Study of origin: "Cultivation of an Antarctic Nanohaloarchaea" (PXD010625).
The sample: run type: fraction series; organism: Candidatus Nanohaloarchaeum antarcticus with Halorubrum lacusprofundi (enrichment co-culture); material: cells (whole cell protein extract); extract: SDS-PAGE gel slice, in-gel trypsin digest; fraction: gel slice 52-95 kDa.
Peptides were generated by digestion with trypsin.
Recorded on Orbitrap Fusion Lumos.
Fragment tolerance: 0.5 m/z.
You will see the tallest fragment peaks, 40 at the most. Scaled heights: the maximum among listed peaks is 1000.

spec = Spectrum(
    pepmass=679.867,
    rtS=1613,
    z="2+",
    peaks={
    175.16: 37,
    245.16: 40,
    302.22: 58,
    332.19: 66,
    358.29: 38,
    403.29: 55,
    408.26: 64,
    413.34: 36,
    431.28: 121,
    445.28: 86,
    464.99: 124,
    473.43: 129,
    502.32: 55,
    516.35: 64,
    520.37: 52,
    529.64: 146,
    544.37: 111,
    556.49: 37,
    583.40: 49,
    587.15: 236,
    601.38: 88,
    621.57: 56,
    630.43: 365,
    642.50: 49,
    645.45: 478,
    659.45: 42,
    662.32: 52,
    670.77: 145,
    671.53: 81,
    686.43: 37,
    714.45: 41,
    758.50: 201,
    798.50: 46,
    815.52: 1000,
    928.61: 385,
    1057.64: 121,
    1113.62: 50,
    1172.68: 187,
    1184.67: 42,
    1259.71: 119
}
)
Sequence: VSDELGIGDKVAR
Probability: 0.99
Molecular formula: C57H99N17O21
Bond coverage: 10 of 12
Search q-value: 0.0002
Residues whose order the peaks leave open: G8-D9, K10-V11
Fragment ions:
y8 815.52
y6 645.45
y9 928.61
y12++ 630.43
y11++ 587.15
y7 758.50
y11 1172.68
y10++ 529.64
p-H2O++ 670.77
y4 473.43
y9++ 464.99
y10 1057.64
b4 431.28
y12 1259.71
b5 544.37
b6 601.38
y8++ 408.26
a5 516.35
b3 302.22
y12-H2O++ 621.57
a4 403.29
y10-H2O++ 520.37
b11 1113.62
b6-H2O 583.40
y8-NH3 798.50
b12 1184.67
b7 714.45
a7 686.43
y1 175.16
b4-H2O 413.34